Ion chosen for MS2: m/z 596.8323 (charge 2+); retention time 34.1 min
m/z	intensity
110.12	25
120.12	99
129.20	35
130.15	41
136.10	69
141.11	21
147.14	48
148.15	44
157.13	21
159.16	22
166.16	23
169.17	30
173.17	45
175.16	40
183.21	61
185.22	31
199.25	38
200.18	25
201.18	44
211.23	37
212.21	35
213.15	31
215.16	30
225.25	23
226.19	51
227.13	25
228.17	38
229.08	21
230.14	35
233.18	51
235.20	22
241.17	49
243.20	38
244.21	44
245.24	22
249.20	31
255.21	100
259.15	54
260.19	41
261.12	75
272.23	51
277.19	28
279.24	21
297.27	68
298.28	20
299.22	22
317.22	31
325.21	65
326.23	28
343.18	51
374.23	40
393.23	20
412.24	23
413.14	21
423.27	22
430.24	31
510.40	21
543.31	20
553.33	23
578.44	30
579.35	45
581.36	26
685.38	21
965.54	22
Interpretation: LNDLNLSYLK (confident)
Mods: none
Formula: C54H89N13O17
Theoretical neutral mass: 1191.6499 Da
Precursor mass error: +0.1 ppm
Bonds covered: 5 of 9
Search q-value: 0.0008
From protein: Uncharacterized protein LOC102656311 (102656311, A0A7M7G8I4)
Protein positions: 127-136
Species: Apis mellifera
Annotated peaks: 129.20 -> y1-H2O | 136.10 -> imm(Y) | 147.14 -> y1 | 228.17 -> b2 | 325.21 -> b3-H2O | 343.18 -> b3 | 423.27 -> y3 | 510.40 -> y4 | 553.33 -> b5-NH3 | 965.54 -> y8

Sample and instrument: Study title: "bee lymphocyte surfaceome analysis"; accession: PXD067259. Taxonomy: Apis mellifera. Sample details: material: hemocytes; extract: cell-surface tryptic shaving peptides. The proteins had been digested by trypsin. Setup: Orbitrap Exploris 240, HCD. Low-resolution MS/MS; allow 0.5 m/z on fragment masses.